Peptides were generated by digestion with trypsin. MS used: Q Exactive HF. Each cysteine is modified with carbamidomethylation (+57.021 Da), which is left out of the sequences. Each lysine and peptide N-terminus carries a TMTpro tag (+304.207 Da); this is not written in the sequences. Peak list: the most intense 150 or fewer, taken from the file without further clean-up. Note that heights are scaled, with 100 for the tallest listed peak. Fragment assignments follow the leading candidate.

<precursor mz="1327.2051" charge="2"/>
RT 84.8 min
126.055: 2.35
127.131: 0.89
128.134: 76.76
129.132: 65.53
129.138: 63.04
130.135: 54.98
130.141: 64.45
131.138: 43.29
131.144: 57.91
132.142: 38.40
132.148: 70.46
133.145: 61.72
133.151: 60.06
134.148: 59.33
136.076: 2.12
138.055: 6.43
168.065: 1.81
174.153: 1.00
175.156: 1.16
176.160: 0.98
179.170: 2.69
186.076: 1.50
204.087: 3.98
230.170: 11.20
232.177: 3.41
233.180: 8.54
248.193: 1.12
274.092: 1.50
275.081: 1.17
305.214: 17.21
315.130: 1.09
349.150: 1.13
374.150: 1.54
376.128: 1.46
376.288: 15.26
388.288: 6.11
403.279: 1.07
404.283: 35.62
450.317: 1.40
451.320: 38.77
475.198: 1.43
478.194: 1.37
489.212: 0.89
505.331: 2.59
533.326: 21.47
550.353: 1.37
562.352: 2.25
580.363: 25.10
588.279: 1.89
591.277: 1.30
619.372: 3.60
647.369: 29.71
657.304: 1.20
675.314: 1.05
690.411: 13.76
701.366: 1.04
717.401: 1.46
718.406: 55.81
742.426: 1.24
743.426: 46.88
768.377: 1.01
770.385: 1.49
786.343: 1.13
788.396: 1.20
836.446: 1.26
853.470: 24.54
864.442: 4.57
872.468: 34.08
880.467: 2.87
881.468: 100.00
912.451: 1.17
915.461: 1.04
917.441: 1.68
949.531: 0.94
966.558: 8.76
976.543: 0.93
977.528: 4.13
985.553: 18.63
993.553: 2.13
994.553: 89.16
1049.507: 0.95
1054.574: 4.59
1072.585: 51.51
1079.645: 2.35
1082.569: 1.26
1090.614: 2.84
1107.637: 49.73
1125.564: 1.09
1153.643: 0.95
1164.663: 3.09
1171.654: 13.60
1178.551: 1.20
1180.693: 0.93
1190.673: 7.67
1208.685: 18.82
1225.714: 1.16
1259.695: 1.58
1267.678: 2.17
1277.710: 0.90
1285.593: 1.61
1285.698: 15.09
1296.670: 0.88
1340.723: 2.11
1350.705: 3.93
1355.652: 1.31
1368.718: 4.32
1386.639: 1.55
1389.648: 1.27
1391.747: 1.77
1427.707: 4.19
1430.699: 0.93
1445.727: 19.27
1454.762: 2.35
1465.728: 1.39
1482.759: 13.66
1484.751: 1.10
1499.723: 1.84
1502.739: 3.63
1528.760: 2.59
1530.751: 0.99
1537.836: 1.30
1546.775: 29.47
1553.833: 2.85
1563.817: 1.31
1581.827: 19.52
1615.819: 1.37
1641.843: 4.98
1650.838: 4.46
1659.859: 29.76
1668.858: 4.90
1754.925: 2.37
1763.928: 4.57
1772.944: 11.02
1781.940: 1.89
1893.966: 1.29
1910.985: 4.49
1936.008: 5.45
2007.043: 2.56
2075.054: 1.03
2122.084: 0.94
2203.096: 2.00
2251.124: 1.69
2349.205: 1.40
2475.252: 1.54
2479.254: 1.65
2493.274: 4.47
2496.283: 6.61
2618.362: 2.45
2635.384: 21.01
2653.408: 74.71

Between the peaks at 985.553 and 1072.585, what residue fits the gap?
The gap comes to 87.032. The residue that fits is serine (S), residue mass 87.032.

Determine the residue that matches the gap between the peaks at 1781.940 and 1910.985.
Gap of 129.045 observed, consistent with residue mass 129.043 for glutamate (E).

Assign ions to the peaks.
{"127.131": "reporter", "128.134": "reporter", "129.132": "reporter", "129.138": "reporter", "130.135": "reporter", "130.141": "reporter", "131.138": "reporter", "131.144": "reporter", "132.142": "reporter", "132.148": "reporter", "133.145": "reporter", "133.151": "reporter", "134.148": "reporter", "136.076": "immonium Y", "275.081": "CN internal", "305.214": "tag ion", "315.130": "ENA internal", "349.150": "NAY internal", "374.150": "CNV internal", "376.128": "TCN internal", "376.288": "a1", "404.283": "b1", "451.320": "y1", "475.198": "TCNV internal", "478.194": "ENAY internal", "489.212": "LTCN internal", "505.331": "a2", "533.326": "b2", "562.352": "y2-H2O", "580.363": "y2", "619.372": "a3", "647.369": "b3", "690.411": "a4", "718.406": "b4", "743.426": "y3", "853.470": "a5", "864.442": "b5-NH3", "872.468": "y4", "881.468": "b5", "966.558": "a6", "976.543": "b6-H2O", "977.528": "b6-NH3", "985.553": "y5", "994.553": "b6", "1054.574": "y6-H2O", "1072.585": "y6", "1079.645": "a7", "1090.614": "b7-NH3", "1107.637": "b7", "1125.564": "y16++", "1153.643": "y7-H2O", "1171.654": "y7", "1180.693": "a8", "1190.673": "b8-H2O", "1208.685": "b8", "1267.678": "y8-H2O", "1285.698": "y8", "1340.723": "a9", "1350.705": "b9-H2O", "1368.718": "b9", "1427.707": "y9-H2O", "1445.727": "y9", "1454.762": "a10", "1465.728": "b10-NH3", "1482.759": "b10", "1528.760": "y10-H2O", "1546.775": "y10", "1553.833": "a11", "1563.817": "b11-H2O", "1581.827": "b11", "1641.843": "y11-H2O", "1650.838": "b12-H2O", "1659.859": "y11", "1668.858": "b12", "1754.925": "y12-H2O", "1763.928": "b13-H2O", "1772.944": "y12", "1781.940": "b13", "1893.966": "b14-NH3", "1910.985": "b14", "1936.008": "y13", "2007.043": "y14", "2203.096": "b16", "2653.408": "precursor"}

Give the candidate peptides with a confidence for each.
VENAYILTCNVSLEYEK - confident

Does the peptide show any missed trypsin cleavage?
The peptide contains none.

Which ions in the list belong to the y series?
y1, y2, y3, y4, y5, y6, y7, y8, y9, y10, y11, y12, y13, y14 and y16.